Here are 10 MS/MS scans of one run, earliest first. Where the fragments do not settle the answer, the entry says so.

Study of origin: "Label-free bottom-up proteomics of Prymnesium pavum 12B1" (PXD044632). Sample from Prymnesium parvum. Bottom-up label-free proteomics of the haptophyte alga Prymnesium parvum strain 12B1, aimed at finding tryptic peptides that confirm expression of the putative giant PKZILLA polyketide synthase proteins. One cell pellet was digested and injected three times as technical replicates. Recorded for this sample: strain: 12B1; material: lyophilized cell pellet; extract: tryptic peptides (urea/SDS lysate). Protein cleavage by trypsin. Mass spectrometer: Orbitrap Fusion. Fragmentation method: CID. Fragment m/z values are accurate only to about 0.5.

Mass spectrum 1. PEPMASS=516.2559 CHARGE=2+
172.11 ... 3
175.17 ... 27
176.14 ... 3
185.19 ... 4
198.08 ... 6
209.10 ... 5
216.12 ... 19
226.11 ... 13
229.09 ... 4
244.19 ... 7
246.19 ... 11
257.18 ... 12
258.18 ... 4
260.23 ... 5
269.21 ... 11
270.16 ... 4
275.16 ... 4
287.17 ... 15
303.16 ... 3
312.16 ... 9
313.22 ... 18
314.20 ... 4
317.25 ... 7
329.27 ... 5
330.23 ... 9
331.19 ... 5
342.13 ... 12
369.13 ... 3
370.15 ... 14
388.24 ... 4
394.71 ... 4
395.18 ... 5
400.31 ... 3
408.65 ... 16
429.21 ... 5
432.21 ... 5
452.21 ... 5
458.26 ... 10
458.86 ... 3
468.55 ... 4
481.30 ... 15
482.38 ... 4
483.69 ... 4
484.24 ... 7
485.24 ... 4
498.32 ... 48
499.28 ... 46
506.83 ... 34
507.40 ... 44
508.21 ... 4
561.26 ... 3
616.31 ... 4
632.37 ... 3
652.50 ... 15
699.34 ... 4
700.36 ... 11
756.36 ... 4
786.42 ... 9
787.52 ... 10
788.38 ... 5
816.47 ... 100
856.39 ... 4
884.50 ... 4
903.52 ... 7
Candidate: SKPSAEGEAR (95%)
Mods: none
Share of listed intensity explained: 38%
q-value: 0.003
Measured neutral mass: 1030.497 Da
Marked peaks:
ion	m/z
y1	175.17
b2-H2O	198.08
b2	216.12
y2	246.19
b3	313.22
b4	400.31
y8 2+	408.65
y4	432.21
p-H2O 2+	507.40
y5	561.26
y6	632.37
b8	786.42
y8	816.47

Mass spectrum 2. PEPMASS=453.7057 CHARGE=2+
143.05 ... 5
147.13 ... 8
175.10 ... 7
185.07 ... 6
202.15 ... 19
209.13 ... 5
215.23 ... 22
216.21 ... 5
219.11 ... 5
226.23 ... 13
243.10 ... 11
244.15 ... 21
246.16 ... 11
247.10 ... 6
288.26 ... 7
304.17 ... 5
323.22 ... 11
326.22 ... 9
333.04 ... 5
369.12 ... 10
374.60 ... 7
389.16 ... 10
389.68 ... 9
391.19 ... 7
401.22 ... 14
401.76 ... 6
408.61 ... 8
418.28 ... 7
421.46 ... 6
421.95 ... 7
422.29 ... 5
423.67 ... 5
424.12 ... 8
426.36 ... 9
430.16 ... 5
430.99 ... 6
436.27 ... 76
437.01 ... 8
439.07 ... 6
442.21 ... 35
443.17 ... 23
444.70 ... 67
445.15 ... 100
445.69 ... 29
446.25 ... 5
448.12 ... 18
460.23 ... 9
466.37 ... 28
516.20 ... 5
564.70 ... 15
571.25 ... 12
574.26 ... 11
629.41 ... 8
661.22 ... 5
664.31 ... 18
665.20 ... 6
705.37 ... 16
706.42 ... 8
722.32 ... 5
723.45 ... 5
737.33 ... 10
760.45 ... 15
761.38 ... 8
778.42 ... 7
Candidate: MSGGGSPSAR (70%) / SNMNGVER (15%)
Measured neutral mass: 905.397 Da
Marked peaks for the first candidate:
ion	m/z
y1	175.10
b2	219.11
y2	246.16
y4	430.16
p-H2O 2+	445.15
y6 or b7	574.26
b8	661.22

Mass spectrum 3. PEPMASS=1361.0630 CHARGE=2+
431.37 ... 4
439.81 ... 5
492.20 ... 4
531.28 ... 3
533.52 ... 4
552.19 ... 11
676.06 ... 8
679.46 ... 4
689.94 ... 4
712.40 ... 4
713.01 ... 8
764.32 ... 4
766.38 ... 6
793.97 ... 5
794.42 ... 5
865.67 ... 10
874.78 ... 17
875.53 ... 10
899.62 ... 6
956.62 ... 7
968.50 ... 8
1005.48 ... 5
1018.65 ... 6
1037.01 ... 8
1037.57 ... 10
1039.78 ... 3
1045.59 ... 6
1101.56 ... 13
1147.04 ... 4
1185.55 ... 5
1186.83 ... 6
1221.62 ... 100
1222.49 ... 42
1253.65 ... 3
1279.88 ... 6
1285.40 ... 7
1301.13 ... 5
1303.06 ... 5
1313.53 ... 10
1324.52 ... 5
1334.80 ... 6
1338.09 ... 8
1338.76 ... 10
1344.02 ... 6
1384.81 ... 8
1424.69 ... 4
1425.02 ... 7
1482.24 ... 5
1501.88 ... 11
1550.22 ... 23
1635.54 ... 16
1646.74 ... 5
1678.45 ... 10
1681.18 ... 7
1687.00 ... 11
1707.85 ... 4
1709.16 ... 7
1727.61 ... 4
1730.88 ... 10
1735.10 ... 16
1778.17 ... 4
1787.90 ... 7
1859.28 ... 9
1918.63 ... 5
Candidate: no reliable match
Measured neutral mass: 2720.111 Da

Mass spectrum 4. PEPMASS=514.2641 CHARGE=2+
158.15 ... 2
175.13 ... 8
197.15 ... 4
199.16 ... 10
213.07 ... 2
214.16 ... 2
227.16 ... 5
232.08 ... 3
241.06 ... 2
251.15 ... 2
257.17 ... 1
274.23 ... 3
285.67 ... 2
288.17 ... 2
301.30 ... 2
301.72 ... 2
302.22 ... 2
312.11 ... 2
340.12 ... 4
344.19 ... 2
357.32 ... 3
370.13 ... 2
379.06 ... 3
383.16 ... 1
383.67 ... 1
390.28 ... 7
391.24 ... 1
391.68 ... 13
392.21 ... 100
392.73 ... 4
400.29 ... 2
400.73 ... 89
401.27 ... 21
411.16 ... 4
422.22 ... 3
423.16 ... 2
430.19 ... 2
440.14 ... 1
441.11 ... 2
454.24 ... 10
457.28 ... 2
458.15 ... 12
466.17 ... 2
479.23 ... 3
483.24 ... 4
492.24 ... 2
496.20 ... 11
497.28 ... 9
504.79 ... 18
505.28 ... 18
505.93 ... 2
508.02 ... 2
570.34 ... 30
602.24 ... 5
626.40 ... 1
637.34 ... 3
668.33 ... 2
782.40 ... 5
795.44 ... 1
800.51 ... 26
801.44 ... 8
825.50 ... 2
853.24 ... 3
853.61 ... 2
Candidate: not identified
Measured neutral mass: 1026.514 Da

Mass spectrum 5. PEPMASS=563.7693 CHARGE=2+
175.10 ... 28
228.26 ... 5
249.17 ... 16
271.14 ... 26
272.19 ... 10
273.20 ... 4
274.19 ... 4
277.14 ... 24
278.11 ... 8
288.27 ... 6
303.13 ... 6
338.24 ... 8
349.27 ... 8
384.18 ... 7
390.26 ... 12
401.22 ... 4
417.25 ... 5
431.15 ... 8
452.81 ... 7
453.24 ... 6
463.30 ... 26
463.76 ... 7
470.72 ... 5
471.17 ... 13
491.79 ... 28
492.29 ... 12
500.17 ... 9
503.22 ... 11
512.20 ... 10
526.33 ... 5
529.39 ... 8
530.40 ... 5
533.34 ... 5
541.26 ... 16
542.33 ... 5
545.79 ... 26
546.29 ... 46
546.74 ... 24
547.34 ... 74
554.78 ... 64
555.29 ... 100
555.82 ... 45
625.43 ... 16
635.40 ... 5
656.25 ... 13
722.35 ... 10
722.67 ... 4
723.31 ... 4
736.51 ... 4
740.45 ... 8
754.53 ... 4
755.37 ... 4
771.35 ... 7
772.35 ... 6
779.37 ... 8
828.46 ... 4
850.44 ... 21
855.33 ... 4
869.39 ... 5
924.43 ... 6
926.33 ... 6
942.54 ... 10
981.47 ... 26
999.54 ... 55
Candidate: GSGPGPGWQQR (95%)
Mods: none
Share of listed intensity explained: 21%
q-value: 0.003
Measured neutral mass: 1125.524 Da
Marked peaks:
ion	m/z
y1	175.10
a4	271.14
y2	303.13
y3	431.15
b6	453.24
y8 2+	463.30
y9 2+	491.79
p-H2O 2+	554.78
y6	771.35
y7	828.46
a10	924.43

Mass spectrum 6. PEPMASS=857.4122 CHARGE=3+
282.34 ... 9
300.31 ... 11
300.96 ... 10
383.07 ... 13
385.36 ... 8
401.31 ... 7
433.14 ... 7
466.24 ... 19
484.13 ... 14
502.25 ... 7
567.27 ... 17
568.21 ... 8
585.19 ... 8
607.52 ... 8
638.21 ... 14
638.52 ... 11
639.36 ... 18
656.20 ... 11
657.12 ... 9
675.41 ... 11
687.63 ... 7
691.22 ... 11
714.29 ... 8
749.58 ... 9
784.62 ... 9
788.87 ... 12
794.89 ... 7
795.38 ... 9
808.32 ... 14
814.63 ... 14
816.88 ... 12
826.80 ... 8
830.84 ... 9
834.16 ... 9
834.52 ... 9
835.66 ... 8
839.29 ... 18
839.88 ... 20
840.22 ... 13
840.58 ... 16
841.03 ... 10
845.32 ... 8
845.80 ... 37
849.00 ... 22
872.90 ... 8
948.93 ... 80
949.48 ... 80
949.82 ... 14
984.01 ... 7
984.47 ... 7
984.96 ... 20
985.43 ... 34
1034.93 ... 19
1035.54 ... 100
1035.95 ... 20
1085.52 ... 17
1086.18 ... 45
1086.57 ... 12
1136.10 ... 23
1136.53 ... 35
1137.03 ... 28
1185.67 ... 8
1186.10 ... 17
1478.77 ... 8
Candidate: EAVTTTAPVLGEGSSANASHSDEIAR (90%)
Mods: none
Share of listed intensity explained: 26%
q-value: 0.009
Measured neutral mass: 2569.215 Da
Marked peaks:
ion	m/z
b3	300.31
b4-H2O	383.07
b4	401.31
b5	502.25
b17-H2O 2+	784.62
y25 3+	814.63
b19 2+	872.90
y19 2+	948.93
y20 2+ or b21 2+	984.96
y9	985.43
y21 2+	1034.93
y22 2+	1085.52
y23 2+	1136.53
y24 2+	1185.67

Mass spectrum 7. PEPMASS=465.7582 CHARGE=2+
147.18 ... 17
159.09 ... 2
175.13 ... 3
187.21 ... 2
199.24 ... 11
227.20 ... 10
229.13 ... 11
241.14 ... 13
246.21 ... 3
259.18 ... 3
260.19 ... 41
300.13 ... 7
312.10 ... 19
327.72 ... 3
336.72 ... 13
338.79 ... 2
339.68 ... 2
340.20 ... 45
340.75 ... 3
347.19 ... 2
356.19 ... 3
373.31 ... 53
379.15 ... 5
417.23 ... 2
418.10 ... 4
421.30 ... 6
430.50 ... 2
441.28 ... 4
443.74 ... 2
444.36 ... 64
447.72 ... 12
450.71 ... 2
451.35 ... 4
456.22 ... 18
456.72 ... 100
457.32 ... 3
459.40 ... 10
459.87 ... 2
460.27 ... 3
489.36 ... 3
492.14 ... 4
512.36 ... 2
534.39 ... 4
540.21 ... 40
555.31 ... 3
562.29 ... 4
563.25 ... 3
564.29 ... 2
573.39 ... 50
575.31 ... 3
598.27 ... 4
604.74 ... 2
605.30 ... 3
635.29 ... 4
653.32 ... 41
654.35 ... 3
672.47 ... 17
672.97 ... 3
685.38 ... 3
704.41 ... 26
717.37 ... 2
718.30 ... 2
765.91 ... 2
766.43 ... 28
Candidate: EEVEALLK (95%)
Mods: none
Share of listed intensity explained: 69%
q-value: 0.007
Measured neutral mass: 929.502 Da
Marked peaks:
ion	m/z
y1	147.18
b2-H2O	241.14
b2	259.18
y2	260.19
y6 2+	336.72
b3-H2O	340.20
y3	373.31
y4	444.36
p-H2O 2+	456.72
b5-H2O	540.21
y5-H2O	555.31
y5	573.39
b6-H2O	653.32
y6	672.47
b7-H2O	766.43

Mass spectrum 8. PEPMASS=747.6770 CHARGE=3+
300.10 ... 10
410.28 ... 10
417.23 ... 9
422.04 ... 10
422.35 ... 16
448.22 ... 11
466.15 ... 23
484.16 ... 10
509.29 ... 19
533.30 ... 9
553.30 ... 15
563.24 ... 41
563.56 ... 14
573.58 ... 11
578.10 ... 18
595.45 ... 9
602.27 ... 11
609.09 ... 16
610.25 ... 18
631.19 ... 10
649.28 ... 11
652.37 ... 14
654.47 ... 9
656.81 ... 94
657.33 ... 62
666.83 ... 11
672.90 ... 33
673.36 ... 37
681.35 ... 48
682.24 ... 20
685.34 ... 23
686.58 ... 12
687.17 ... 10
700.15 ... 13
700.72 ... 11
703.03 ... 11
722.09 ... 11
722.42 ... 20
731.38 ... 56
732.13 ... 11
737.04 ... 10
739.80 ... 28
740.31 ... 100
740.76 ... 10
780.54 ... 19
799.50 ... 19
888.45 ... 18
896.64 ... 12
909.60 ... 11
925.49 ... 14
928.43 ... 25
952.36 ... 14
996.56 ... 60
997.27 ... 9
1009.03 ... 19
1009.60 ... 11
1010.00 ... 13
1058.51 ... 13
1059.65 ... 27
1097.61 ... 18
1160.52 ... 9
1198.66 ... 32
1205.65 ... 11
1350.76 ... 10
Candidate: no reliable match
Measured neutral mass: 2240.009 Da

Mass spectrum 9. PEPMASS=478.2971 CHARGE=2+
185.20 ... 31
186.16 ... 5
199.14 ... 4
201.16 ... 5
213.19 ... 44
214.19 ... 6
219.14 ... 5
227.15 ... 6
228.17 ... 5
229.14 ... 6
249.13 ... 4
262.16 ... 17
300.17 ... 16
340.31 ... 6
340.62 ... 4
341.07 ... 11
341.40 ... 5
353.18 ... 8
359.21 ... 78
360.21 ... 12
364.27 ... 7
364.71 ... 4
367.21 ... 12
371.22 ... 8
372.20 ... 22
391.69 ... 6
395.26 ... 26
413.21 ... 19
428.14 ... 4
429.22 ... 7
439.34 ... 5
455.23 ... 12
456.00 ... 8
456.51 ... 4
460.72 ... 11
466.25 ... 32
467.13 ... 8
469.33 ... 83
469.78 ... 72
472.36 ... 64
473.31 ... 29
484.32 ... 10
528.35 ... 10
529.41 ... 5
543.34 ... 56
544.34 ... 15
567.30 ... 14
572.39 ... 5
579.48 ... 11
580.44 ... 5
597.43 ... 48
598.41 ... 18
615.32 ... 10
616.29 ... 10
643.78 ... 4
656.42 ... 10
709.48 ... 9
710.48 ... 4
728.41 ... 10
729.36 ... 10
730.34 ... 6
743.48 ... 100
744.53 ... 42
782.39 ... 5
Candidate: VLSLAIPSR (99%)
Mods: none
Share of listed intensity explained: 65%
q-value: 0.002
Measured neutral mass: 954.580 Da
Marked peaks:
ion	m/z
a2	185.20
b2	213.19
y2	262.16
b3	300.17
y3	359.21
y3 M+1	360.21
y7 2+	372.20
b4-H2O	395.26
b4	413.21
y4-NH3	455.23
p-H2O 2+	469.33
y4	472.36
b5	484.32
y5	543.34
y5 M+1	544.34
b6-H2O	579.48
b6-H2O M+1	580.44
b6	597.43
b6 M+1	598.41
y6	656.42
y7	743.48
y7 M+1	744.53

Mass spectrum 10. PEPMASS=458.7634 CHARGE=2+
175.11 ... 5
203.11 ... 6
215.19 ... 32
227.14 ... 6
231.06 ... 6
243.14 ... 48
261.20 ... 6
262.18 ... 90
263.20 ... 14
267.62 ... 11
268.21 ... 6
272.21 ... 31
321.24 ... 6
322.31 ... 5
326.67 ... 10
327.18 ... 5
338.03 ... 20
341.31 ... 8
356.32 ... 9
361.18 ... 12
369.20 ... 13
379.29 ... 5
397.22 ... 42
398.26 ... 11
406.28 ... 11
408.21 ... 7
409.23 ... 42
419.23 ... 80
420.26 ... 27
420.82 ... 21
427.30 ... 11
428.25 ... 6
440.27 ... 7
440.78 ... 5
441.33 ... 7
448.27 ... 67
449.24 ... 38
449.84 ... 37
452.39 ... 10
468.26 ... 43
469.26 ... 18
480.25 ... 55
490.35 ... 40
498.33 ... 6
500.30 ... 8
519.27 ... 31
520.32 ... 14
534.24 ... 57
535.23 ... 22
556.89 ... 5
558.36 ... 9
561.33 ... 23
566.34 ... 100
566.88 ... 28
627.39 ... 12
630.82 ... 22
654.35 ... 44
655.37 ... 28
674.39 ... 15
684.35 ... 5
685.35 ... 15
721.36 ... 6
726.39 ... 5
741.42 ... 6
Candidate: ELLAAFPR (90%)
Mods: none
Share of listed intensity explained: 34%
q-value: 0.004
Measured neutral mass: 915.512 Da
Marked peaks:
ion	m/z
y1	175.11
a2	215.19
b2	243.14
y2	272.21
b3	356.32
b4-H2O	409.23
y3	419.23
y3 M+1	420.26
b4	427.30
p-H2O 2+	449.84
b5-H2O	480.25
y4	490.35
b5	498.33
y5	561.33
b6-H2O	627.39
y6	674.39